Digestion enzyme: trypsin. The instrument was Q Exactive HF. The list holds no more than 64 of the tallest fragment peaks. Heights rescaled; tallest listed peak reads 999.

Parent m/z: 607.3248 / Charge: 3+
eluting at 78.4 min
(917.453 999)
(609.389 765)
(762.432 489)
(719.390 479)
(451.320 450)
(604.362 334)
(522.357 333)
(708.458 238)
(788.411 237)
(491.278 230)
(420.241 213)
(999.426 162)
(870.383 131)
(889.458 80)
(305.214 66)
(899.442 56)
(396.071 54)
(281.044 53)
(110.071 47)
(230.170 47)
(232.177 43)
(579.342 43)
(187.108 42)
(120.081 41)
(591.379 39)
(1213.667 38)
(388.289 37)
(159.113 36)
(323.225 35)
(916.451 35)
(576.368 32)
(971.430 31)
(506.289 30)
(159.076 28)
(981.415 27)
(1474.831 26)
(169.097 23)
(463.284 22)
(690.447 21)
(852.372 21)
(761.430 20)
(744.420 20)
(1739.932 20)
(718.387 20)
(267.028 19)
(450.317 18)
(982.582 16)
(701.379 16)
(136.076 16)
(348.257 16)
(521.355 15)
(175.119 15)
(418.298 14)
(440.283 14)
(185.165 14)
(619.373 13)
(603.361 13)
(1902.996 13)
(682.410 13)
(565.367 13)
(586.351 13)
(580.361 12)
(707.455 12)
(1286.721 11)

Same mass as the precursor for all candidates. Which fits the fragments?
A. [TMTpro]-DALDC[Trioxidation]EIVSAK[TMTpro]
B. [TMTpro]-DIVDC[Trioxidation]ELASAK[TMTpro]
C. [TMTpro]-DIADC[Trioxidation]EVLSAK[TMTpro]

Option A, [TMTpro]-DALDC[Trioxidation]EIVSAK[TMTpro].

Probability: 90%
Assigned peaks:
159.076 int SA
159.113 int VS-CO
169.097 int VS-H2O
187.108 int VS
267.028 int DC[Trioxidation]
281.044 int C[Trioxidation]E
305.214 cleaved tag
396.071 int DC[Trioxidation]E
420.241 b1
451.320 y1
463.284 a2
491.278 b2
522.357 y2
576.368 a3
586.351 b3-H2O
591.379 y3-H2O
604.362 b3
609.389 y3
690.447 y4-H2O
701.379 b4-H2O
708.458 y4
719.390 b4
852.372 b5-H2O
870.383 b5
971.430 a6
981.415 b6-H2O
999.426 b6